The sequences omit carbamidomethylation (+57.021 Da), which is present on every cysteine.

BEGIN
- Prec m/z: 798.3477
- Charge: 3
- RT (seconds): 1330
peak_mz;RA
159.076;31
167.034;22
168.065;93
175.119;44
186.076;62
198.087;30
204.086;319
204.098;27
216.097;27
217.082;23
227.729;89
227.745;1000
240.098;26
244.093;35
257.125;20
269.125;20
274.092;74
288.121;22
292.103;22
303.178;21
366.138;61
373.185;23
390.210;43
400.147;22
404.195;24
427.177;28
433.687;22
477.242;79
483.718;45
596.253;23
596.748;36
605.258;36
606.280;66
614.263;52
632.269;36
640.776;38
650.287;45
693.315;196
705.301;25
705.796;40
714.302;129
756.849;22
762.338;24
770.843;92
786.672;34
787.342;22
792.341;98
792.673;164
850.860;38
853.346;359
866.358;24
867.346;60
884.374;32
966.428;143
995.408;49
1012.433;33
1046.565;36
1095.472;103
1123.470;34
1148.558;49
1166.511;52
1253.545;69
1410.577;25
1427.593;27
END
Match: QDSSLHTDQQSAEICSESSQR
Confidence: near certain
Precursor error: +0.7 ppm | Share of listed intensity explained: 54% | Backbone bonds with an ion: 14 of 20 | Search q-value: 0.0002 | Precursor neutral mass: 2392.021 Da
Annotated peaks: 853.35 y7, 693.32 y6, 792.67 precursor-NH3^3+, 966.43 y8, 714.30 b13^2+, 1095.47 y9, 792.34 precursor-H2O^3+, 770.84 b14^2+, 477.24 y4, 1253.55 y11, 606.28 y5, 867.35 b8-NH3, 614.26 b11^2+, 1166.51 y10, 995.41 b9-NH3, 650.29 b6-H2O, 483.72 y8^2+, 175.12 y1, 390.21 y3, 705.80 b13-NH3^2+, 640.78 b12-H2O^2+, 850.86 b15^2+, 605.26 b11-H2O^2+, 244.09 b2, 1123.47 b10-NH3, 1012.43 b9, 884.37 b8, 159.08 int. SA, 427.18 y7^2+, 1427.59 b13, 216.10 a2, 705.30 b13-H2O^2+, 1410.58 b13-NH3, 866.36 b8-H2O, 762.34 b14-NH3^2+, 373.19 y3-NH3, 217.08 int. TD, 433.69 b8-H2O^2+, 288.12 int. SAE, 400.15 b4-H2O, 303.18 y2, 257.13 int. QQ

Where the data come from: Proteolysis: trypsin. Precursor fragmentation: HCD.